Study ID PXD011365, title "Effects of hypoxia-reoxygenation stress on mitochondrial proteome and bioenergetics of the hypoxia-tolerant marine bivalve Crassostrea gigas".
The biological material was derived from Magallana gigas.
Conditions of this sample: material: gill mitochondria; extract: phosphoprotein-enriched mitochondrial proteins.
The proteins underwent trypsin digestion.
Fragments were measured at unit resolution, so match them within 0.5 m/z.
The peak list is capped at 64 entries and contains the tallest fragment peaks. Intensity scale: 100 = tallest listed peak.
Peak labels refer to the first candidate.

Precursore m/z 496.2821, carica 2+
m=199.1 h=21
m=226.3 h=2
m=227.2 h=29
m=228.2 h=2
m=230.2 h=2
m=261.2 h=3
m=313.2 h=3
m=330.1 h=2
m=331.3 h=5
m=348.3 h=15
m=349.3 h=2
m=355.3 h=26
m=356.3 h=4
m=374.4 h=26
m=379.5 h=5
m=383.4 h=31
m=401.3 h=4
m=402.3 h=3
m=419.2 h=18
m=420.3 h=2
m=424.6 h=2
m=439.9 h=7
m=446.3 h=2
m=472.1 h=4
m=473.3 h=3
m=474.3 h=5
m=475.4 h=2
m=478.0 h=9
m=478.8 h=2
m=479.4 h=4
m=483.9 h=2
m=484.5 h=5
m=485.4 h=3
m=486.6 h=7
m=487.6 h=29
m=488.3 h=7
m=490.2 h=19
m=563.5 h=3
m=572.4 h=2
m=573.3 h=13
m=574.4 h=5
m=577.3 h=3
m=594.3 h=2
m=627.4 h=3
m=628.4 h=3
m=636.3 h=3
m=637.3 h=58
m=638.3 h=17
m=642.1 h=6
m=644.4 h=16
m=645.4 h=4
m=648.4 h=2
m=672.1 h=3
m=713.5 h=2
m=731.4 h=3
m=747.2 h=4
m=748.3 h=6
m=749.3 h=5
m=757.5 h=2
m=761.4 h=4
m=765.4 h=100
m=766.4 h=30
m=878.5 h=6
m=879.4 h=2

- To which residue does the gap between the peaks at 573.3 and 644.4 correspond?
  Gap of 71.1 observed, consistent with residue mass 71.0 for alanine (A).

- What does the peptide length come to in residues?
  Peptide length = 9 residues.

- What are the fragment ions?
  261.2 → y2 +NK
348.3 → y3 +S
419.2 → y4 +A
490.2 → y5 +A
637.3 → y6 +F
765.4 → y7 +Q
383.4 → y7^2+
878.5 → y8 +L
227.2 → b2 +IL
355.3 → b3 +Q
573.3 → b5 +FA
644.4 → b6 +A
731.4 → b7 +S
330.1 → y3-H2O
401.3 → y4-H2O
374.4 → y7-H2O^2+
627.4 → b6-NH3
713.5 → b7-H2O
199.1 → a2
474.3 → a4
487.6 → parent-H2O^2+
356.3 → b3 M+1
420.3 → y4 M+1
574.4 → b5 M+1
638.3 → y6 M+1
645.4 → b6 M+1
766.4 → y7 M+1
879.4 → y8 M+1

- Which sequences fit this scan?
  ILQFAASNK
Posterior probability: 0.99
Next best: none

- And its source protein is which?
  Ras GTPase-activating-like protein IQGAP1 (A0A8W8HRH0), residues 1222 to 1230 (other genes whose proteins hold it: 3).

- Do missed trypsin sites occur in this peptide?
  No missed cleavages.

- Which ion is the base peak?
  The ion observed at m/z 765.4 is y7. It represents the last 7 residues (QFAASNK), charge 1+.